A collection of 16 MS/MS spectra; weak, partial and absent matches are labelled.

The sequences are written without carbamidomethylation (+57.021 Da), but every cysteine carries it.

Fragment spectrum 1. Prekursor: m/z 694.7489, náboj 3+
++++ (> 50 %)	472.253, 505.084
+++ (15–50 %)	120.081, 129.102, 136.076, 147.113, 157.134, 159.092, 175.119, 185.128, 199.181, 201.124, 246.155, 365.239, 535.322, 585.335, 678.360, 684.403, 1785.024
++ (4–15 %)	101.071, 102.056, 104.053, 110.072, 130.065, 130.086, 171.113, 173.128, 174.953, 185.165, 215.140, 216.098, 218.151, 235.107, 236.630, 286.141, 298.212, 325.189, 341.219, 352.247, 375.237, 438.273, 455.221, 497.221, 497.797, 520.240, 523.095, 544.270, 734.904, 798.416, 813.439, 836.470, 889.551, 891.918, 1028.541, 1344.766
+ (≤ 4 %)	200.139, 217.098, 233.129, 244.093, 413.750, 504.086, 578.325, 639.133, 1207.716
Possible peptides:
#1 ALILDVIHHIEVVEALVAK - high
Explained intensity: 27%; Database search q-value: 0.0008; Observed mass: 2081.225 Da
Fragment ions:
mz,ion
102.056,imm(E)
110.072,imm(H)
129.102,y1-H2O
130.086,y1-NH3
147.113,y1
157.134,a2
185.128,b2
200.139,y2-H2O
201.124,y2-NH3
218.151,y2
298.212,b3
438.273,b8++
497.797,b9-H2O++
836.470,y15++
1207.716,y11
1344.766,y12
1785.024,y16

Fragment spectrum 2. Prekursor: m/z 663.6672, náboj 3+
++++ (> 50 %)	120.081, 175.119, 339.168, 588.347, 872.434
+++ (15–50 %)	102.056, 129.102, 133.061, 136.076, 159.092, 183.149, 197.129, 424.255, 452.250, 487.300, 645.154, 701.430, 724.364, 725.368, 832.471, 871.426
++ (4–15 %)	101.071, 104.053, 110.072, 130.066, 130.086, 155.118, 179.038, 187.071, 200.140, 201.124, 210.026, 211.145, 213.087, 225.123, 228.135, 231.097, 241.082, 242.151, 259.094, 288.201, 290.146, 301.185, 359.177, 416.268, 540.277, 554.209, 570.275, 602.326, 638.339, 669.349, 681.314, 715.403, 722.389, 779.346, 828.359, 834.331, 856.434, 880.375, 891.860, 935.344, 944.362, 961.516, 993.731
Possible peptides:
#1 EEPLTEEVTEMITAQIR - very high
Explained intensity: 29%; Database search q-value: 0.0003; Observed mass: 1987.980 Da
Fragment ions:
mz,ion
101.071,imm(Q)
102.056,a1
104.053,imm(M)
175.119,y1
231.097,a2
241.082,b2-H2O
259.094,b2
288.201,y2
416.268,y3
487.300,y4
570.275,b5
588.347,y5
669.349,int PLTEEV
681.314,b6-H2O
701.430,y6
828.359,b7
832.471,y7
961.516,y8

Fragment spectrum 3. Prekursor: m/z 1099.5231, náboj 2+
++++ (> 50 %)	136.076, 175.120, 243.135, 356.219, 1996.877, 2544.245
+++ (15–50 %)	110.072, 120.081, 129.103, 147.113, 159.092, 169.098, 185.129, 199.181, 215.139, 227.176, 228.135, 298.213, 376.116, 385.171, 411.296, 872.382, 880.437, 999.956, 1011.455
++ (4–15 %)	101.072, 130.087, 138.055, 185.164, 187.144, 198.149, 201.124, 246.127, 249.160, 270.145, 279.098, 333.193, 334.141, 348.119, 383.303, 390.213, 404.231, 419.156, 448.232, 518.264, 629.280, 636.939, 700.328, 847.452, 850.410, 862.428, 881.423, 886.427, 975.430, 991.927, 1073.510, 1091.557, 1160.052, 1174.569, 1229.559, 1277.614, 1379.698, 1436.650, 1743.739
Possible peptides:
#1 ELIVPCSGLNNDSVAFFCR - high
Explained intensity: 25%; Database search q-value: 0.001; Observed mass: 2197.032 Da
Fragment ions:
mz,ion
120.081,imm(F)
175.120,y1
215.139,a2
243.135,b2
356.219,b3
629.280,y4
700.328,y5
872.382,y15++
886.427,y7
1229.559,y10
1743.739,y15

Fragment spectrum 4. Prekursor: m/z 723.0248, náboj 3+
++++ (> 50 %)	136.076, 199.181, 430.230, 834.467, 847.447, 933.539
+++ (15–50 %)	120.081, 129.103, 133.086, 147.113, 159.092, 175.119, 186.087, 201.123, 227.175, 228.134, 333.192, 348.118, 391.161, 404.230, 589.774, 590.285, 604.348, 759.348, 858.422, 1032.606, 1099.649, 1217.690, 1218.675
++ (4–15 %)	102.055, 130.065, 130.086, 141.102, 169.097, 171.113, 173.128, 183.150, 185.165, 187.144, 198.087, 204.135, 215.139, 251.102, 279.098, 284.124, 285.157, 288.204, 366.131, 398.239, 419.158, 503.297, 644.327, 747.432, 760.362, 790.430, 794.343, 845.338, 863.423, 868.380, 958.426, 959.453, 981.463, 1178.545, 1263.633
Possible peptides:
#1 (pyro)-QPPKDFGDLNTLVDVDPEGK - high
Explained intensity: 26%; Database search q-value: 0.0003; Observed mass: 2166.053 Da
Fragment ions:
mz,ion
102.055,imm(E)
120.081,imm(F)
129.103,y1-H2O
130.086,y1-NH3
147.113,y1
204.135,y2
284.124,int PEG
430.230,y4
589.774,b11-H2O++
644.327,y6
759.348,y7
858.422,y8
868.380,b8
981.463,b9
1178.545,b11-H2O

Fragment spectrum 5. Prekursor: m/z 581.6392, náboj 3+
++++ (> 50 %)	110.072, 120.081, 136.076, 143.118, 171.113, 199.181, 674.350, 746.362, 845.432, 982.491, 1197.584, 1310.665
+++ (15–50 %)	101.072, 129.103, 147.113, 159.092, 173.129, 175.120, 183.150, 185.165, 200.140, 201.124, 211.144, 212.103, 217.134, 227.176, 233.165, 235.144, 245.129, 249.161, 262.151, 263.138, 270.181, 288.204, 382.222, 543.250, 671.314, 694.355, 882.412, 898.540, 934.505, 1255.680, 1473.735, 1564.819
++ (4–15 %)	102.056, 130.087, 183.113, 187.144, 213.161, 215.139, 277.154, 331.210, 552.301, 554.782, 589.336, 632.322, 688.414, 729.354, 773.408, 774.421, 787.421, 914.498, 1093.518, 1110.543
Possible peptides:
#1 GIVYLSQHVNYFFR - very high
Explained intensity: 56%; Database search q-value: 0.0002; Observed mass: 1741.896 Da
Fragment ions:
mz,ion
101.072,imm(Q)
110.072,imm(H)
120.081,imm(F)
136.076,imm(Y)
143.118,a2
171.113,b2
173.129,int LS-CO
175.120,y1
183.113,int LS-H2O
185.165,int IV-CO
201.124,int LS
213.161,int IV
235.144,int VY-CO
249.161,int YL-CO
263.138,int VY
270.181,b3
277.154,int YL
632.322,y4
746.362,y5
845.432,y6
982.491,y7
1093.518,y8-NH3
1110.543,y8
1197.584,y9
1310.665,y10
1473.735,y11

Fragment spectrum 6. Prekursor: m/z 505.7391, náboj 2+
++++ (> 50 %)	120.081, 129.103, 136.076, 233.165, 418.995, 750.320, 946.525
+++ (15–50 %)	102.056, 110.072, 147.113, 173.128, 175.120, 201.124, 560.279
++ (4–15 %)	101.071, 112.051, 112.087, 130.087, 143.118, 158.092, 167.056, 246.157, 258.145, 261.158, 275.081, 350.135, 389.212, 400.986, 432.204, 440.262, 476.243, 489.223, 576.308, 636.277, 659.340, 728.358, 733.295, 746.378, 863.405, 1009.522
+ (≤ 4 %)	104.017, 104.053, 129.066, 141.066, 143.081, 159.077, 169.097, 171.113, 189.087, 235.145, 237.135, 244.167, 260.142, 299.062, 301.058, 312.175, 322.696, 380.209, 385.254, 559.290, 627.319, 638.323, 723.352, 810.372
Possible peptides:
#1 FLNCSNQK - very high
Explained intensity: 40%; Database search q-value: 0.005; Observed mass: 1009.464 Da
Fragment ions:
mz,ion
101.071,imm(Q)
120.081,imm(F)
129.103,y1-H2O
130.087,y1-NH3
147.113,y1
233.165,a2
258.145,y2-NH3
261.158,b2
389.212,y3
432.204,y7++
476.243,y4
636.277,y5
733.295,y6-NH3
750.320,y6
863.405,y7

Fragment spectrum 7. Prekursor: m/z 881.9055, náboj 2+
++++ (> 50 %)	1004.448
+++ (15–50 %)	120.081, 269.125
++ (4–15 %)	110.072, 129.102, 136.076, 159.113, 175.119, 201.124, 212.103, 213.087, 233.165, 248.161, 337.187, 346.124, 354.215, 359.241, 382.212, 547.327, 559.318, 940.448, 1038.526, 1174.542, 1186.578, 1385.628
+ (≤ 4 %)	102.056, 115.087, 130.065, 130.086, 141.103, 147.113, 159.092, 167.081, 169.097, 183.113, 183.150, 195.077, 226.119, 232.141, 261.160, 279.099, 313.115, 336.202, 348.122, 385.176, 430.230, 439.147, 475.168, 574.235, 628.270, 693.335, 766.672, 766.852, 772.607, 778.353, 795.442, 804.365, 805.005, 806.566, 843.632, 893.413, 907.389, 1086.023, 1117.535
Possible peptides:
#1 ETFPNGIPECGSDALR - very high
Explained intensity: 53%; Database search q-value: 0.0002; Observed mass: 1761.796 Da
Fragment ions:
mz,ion
102.056,a1
120.081,imm(F)
175.119,y1
212.103,int PN
213.087,b2-H2O
269.125,int PNG
359.241,y3
382.212,int PNGI
628.270,b6-H2O
693.335,y13++
766.852,y14++
778.353,y7
907.389,y8
1004.448,y9
1117.535,y10
1174.542,y11
1385.628,y13

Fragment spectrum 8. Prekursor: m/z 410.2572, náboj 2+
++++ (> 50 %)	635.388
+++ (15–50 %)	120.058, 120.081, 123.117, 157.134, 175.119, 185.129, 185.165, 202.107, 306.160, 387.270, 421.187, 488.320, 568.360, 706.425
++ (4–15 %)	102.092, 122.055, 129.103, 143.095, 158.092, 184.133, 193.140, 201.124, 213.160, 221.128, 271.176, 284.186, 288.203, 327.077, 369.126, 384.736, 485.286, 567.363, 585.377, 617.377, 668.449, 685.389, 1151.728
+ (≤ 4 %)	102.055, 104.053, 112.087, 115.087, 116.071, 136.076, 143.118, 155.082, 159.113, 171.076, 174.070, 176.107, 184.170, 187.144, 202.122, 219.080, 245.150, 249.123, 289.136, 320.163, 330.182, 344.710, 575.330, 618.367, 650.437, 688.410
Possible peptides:
#1 LAFTVLR - very high
Explained intensity: 57%; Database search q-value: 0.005; Observed mass: 818.500 Da
Fragment ions:
mz,ion
112.087,imm(R-NH3)
120.081,imm(F)
157.134,a2
158.092,y1-NH3
175.119,y1
185.129,b2
185.165,int VL-CO
201.124,int TV
213.160,int VL
221.128,int FT-CO
249.123,int FT
271.176,y2-NH3
288.203,y2
320.163,int AFT
344.710,y6-H2O++
387.270,y3
488.320,y4
617.377,y5-H2O
618.367,y5-NH3
635.388,y5
688.410,y6-H2O
706.425,y6

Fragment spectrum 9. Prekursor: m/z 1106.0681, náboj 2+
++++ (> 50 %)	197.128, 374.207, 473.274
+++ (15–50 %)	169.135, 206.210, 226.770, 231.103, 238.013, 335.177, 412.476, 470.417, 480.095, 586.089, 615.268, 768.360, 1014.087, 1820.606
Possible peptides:
#1 VPIYVATAEEYEEVLAVMGK - low
Observed mass: 2210.122 Da
Fragment ions:
mz,ion
169.135,a2
197.128,b2
335.177,y3
374.207,int PIY
473.274,b4

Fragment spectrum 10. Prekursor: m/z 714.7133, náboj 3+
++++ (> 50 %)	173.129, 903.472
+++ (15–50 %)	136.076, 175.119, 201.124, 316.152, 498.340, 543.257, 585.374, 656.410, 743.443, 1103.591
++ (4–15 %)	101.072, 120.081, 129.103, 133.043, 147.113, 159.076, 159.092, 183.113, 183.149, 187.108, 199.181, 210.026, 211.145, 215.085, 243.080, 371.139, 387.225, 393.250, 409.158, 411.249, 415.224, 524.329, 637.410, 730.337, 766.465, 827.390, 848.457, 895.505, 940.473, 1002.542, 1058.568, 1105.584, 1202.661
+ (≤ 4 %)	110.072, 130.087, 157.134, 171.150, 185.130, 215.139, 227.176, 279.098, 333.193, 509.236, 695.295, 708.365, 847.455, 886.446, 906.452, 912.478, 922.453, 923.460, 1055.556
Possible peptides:
#1 SIDVSNNPLVTVCSASPIIR - very high
Explained intensity: 67%; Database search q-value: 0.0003; Observed mass: 2141.118 Da
Fragment ions:
mz,ion
133.043,imm(C(cam))
159.076,int SA
173.129,a2
175.119,y1
183.113,b2-H2O
183.149,int PL-CO
187.108,int VS
199.181,int II-CO
201.124,b2
211.145,int PL
227.176,int II
316.152,b3
387.225,a4
415.224,b4
498.340,y4
585.374,y5
656.410,y6
730.337,b7
743.443,y7
827.390,b8
886.446,y8-NH3
903.472,y8
912.478,a9
940.473,b9
1002.542,y9
1103.591,y10
1202.661,y11

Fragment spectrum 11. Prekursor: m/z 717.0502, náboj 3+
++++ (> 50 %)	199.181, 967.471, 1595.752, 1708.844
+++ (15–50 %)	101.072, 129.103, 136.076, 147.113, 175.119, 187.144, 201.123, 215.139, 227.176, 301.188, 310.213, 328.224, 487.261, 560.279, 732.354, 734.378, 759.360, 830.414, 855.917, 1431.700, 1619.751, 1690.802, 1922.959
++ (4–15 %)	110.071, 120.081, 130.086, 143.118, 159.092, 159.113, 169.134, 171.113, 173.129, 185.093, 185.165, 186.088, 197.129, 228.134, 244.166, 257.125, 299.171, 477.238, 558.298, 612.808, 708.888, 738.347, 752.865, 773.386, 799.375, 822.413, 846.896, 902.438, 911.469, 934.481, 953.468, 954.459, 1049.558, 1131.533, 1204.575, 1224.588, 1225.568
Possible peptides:
#1 LLTLLDQQSGIHGSQAPSQR - very high
Explained intensity: 65%; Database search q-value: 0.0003; Observed mass: 2148.129 Da
Fragment ions:
mz,ion
101.072,imm(Q)
110.071,imm(H)
143.118,int GI-CO
171.113,int GI
175.119,y1
185.093,int PS
187.144,int LT-CO
197.129,int LT-H2O
199.181,a2
215.139,int LT
227.176,b2
257.125,int QQ
310.213,b3-H2O
328.224,b3
487.261,y4
558.298,y5
560.279,y11-H2O++
612.808,y12++
732.354,y14-NH3++
773.386,y7
830.414,y8
911.469,y17++
953.468,y18-NH3++
967.471,y9
1224.588,y12
1595.752,y15
1690.802,y16-H2O
1708.844,y16
1922.959,y18

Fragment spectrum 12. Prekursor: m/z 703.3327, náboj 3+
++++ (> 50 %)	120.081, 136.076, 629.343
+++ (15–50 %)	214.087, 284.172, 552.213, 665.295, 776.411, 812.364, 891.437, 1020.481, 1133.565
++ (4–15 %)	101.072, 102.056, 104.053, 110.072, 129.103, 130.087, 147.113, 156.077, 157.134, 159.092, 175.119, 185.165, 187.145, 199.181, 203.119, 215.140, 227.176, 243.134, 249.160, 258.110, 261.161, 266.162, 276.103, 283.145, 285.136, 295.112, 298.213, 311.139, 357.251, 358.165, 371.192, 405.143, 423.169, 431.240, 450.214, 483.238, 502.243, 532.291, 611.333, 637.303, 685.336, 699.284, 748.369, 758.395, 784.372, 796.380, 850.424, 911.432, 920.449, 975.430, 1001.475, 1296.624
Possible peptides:
#1 FM(ox)QEIFYIEDFPTFHK - very high
Explained intensity: 81%; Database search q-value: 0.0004; Observed mass: 2106.976 Da
Fragment ions:
mz,ion
101.072,imm(Q)
102.056,imm(E)
104.053,imm(M)
110.072,imm(H)
120.081,imm(F)
129.103,y1-H2O
130.087,y1-NH3
136.076,imm(Y)
147.113,y1
215.140,int EI-CO
243.134,int EI
258.110,int QE
261.161,int IF
266.162,y2-H2O
276.103,int M(ox)Q
283.145,int FY-CO
284.172,y2
285.136,int FH
295.112,b2
311.139,int FY
358.165,int IED
371.192,int QEI
405.143,int M(ox)QE
423.169,b3
431.240,y3
483.238,int PTFH
532.291,y4
552.213,b4
611.333,y5-H2O
629.343,y5
637.303,a5
665.295,b5
748.369,b6-CH4SO
758.395,y6-H2O
776.411,y6
784.372,a6
812.364,b6
891.437,y7
911.432,b7-CH4SO
975.430,b7
1020.481,y8
1133.565,y9
1296.624,y10

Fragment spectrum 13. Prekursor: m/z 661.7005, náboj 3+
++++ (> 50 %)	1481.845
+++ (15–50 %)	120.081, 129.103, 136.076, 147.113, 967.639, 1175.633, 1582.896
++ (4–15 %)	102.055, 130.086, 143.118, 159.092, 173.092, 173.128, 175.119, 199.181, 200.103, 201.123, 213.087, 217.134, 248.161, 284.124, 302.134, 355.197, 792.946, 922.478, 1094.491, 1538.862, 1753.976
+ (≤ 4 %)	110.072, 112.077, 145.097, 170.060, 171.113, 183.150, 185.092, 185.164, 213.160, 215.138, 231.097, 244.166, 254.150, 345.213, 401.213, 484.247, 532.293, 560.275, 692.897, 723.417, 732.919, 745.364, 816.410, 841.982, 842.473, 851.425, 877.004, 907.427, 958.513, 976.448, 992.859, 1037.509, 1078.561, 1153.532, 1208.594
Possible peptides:
#1 ETAVTPSNTDIRPILSIR - high
Explained intensity: 47%; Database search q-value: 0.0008; Observed mass: 1982.080 Da
Fragment ions:
mz,ion
102.055,a1
143.118,int AV-CO
145.097,int TA-CO
171.113,int AV
173.092,int TA
173.128,int VT-CO
175.119,y1
185.092,int PS
201.123,int VT
213.087,b2-H2O
231.097,b2
284.124,b3-H2O
302.134,b3
692.897,y12++
732.919,y13-NH3++
877.004,y16++
967.639,y8
1481.845,y13
1582.896,y14

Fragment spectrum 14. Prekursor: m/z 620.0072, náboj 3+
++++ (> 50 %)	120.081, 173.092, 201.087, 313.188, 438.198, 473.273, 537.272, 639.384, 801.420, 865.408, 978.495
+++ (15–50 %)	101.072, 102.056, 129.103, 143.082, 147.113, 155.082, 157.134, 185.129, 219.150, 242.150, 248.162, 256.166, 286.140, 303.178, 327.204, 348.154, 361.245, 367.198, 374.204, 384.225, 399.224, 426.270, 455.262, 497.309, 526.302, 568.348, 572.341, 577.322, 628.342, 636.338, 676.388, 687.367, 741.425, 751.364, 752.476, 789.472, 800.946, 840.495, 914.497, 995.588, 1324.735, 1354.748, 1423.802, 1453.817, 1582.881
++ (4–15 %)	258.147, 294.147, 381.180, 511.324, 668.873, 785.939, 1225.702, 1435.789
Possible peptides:
#1 AALQAIALQLNDVVGSM(ox)K - very high
Explained intensity: 43%; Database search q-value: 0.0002; Observed mass: 1857.000 Da
Fragment ions:
mz,ion
101.072,imm(Q)
129.103,y1-H2O
143.082,b2
147.113,y1
256.166,b3
294.147,y2
313.188,int ALQ
367.198,b4-NH3
374.204,y4-CH4SO
381.180,y3
384.225,b4
426.270,int LQAI
455.262,b5
473.273,y5-CH4SO
537.272,y5
568.348,b6
572.341,y6-CH4SO
636.338,y6
639.384,b7
687.367,y7-CH4SO
751.364,y7
865.408,y8
914.497,y9-CH4SO
978.495,y9

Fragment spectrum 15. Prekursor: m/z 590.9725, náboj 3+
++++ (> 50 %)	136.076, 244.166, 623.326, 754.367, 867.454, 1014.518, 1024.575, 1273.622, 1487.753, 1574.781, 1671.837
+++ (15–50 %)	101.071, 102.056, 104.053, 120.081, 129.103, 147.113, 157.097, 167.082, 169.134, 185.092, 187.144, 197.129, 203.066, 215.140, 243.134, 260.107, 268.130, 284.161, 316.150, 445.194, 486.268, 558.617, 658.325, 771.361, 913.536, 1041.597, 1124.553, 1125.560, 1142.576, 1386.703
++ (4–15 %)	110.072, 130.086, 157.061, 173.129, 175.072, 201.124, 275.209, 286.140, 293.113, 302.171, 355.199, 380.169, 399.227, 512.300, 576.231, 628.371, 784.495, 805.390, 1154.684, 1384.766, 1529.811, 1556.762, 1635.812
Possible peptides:
#1 VPSTLMQFLMHNQPK - very high
Explained intensity: 73%; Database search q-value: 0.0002; Observed mass: 1769.896 Da
Fragment ions:
mz,ion
101.071,imm(Q)
104.053,imm(M)
110.072,imm(H)
120.081,imm(F)
129.103,y1-H2O
130.086,y1-NH3
147.113,y1
157.097,int PS-CO
167.082,int PS-H2O
169.134,a2
185.092,int PS
187.144,int TL-CO
197.129,b2
215.140,int TL
244.166,y2
260.107,int MQ
268.130,int PST-H2O
284.161,b3
286.140,int PST
302.171,int STL
355.199,y3-NH3
380.169,int HNQ
399.227,int PSTL
486.268,y4
623.326,y5
658.325,int PSTLMQ
754.367,y6
867.454,y7
1014.518,y8
1125.560,y9-NH3
1142.576,y9
1273.622,y10
1386.703,y11
1487.753,y12
1556.762,y13-H2O
1574.781,y13
1671.837,y14

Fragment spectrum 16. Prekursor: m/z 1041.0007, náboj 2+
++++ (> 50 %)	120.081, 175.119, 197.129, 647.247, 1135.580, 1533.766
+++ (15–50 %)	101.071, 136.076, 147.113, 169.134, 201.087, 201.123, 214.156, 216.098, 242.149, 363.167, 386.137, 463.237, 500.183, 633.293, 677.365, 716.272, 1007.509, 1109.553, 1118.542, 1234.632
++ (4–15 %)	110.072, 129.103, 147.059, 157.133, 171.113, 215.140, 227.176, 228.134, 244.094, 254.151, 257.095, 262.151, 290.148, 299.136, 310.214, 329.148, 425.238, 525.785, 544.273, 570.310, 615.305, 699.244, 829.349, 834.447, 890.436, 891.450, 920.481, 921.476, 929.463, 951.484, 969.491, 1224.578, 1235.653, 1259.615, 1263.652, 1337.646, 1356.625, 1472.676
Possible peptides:
#1 NTFFVVDEEANSLASYFK - moderate
Observed mass: 2079.987 Da
Fragment ions:
mz,ion
120.081,imm(F)
129.103,y1-H2O
136.076,imm(Y)
147.113,y1
216.098,b2
363.167,b3
544.273,y4
615.305,y5
929.463,y8
1472.676,y13

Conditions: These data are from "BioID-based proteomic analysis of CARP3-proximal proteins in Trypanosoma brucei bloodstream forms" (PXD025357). Species of origin: Trypanosoma brucei. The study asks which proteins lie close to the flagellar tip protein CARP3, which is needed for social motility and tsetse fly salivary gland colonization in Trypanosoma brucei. The digesting enzyme was trypsin. MS used: Q Exactive. The peak lists were processed by MaxQuant, which moves fragments of known charge to their 1+ m/z.